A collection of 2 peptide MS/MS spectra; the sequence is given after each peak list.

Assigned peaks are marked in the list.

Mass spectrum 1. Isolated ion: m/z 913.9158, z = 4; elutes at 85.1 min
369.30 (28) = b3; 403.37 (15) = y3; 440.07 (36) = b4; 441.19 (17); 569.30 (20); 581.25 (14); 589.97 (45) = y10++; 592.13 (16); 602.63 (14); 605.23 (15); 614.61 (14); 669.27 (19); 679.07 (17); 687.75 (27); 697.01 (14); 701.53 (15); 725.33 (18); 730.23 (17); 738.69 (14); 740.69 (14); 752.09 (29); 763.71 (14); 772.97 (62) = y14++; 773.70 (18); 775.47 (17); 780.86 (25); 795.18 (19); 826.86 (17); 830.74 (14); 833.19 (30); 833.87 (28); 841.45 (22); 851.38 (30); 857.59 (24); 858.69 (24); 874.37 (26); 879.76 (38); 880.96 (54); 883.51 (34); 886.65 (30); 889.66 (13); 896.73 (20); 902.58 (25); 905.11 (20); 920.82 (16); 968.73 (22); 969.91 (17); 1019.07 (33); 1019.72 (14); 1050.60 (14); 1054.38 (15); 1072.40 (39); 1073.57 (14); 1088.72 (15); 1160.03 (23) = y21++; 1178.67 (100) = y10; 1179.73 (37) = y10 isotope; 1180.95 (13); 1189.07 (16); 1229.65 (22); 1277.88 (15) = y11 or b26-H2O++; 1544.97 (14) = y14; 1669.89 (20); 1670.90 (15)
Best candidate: (-17.03)-QEQAPVEDAGPTGANEDDSDVPAVVPLSEYDAVER
How sure: probable, 90%
Other possibilities: -

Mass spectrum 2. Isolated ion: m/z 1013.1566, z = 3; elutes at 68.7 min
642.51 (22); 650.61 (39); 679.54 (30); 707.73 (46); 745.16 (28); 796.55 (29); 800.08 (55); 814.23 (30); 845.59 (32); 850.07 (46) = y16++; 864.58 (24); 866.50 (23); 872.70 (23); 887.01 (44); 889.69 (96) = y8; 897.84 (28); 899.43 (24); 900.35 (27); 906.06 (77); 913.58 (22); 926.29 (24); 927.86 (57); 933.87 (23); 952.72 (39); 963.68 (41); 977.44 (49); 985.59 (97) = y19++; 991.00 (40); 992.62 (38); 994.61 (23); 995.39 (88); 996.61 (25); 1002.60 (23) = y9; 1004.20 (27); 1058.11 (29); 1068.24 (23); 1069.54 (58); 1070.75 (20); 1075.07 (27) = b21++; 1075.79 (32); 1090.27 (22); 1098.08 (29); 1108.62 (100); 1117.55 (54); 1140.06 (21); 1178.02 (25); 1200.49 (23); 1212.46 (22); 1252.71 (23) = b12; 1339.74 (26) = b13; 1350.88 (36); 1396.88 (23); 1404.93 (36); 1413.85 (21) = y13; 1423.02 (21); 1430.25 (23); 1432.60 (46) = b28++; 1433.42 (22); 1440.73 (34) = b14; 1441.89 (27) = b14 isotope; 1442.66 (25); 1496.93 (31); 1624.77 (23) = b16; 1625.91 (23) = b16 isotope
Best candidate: (-17.03)-QEKPSSPSPM(+15.99)PSSTPSPSLNLGNTEEAIR
How sure: probable, 90%
Other possibilities: -

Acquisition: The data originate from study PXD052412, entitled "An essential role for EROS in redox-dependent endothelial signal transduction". The sample derives from Homo sapiens. Recorded for this sample: strain: HUVEC; material: cells. The protein sample was treated with trypsin for digestion. Tandem mass spectra were obtained on LTQ Orbitrap Elite by means of CID fragmentation. The fragment scans are low resolution (about ±0.5 m/z).